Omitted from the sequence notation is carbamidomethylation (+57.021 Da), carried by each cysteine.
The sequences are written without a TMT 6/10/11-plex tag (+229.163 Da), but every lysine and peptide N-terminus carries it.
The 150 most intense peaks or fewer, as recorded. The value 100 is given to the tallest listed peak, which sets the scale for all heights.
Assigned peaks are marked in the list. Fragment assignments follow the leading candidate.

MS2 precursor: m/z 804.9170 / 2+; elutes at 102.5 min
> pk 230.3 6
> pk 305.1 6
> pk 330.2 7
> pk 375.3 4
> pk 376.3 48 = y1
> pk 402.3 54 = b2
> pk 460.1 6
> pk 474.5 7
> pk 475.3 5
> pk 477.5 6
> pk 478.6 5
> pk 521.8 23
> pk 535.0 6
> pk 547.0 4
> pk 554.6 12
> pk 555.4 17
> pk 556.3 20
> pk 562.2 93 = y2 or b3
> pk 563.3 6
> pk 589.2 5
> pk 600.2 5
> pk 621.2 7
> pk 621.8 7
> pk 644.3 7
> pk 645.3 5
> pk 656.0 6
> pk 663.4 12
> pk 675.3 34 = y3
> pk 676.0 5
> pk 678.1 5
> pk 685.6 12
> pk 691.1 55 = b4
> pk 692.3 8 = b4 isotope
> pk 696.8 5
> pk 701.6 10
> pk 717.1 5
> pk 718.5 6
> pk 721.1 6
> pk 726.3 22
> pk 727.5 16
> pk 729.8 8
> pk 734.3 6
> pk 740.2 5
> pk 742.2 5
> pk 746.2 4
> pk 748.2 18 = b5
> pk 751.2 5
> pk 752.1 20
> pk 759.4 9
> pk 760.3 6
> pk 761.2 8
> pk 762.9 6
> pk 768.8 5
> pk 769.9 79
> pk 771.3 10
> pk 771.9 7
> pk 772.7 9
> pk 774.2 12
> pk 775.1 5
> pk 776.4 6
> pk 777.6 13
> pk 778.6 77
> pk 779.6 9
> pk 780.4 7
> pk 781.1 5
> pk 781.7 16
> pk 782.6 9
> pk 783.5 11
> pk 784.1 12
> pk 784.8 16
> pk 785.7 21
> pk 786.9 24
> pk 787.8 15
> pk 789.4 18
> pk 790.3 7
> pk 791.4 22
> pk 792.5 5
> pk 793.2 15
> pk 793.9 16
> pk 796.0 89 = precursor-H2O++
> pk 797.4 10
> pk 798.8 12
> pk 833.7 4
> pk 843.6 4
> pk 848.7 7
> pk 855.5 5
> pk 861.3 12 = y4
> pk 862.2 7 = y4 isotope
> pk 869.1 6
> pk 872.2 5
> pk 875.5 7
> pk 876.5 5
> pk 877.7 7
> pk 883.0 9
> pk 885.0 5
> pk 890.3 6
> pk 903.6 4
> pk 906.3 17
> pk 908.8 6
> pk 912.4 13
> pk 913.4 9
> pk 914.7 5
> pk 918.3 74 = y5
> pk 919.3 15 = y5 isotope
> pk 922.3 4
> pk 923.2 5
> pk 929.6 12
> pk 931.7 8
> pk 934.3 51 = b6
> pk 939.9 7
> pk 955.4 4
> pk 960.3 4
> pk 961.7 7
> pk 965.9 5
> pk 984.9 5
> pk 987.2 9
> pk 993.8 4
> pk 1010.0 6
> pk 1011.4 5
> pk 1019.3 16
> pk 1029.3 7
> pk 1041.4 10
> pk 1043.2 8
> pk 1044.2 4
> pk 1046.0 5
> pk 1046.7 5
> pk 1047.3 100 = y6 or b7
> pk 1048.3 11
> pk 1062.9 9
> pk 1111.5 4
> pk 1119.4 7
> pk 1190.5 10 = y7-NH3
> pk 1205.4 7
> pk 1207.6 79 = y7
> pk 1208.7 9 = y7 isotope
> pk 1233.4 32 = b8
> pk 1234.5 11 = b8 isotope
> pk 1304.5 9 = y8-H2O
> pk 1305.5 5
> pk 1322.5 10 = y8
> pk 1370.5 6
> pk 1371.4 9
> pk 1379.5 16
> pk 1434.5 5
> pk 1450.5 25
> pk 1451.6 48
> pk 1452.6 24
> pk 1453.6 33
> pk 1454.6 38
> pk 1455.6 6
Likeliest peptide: GDCEGWLWK [0.99]
Mods: only the fixed ones
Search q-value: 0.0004
Protein match: Connector enhancer of kinase suppressor of ras 2 (Cnksr2, Q80YA9)
Taxon: Mus musculus
Order not shown by the fragments: C3-E4, L7-W8

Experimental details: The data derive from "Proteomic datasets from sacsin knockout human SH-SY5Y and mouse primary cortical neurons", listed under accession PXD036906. Taxon: Mus musculus. Peptides were produced with trypsin as the protease. The fragments were produced by CID. Fragment m/z values are accurate only to about 0.5.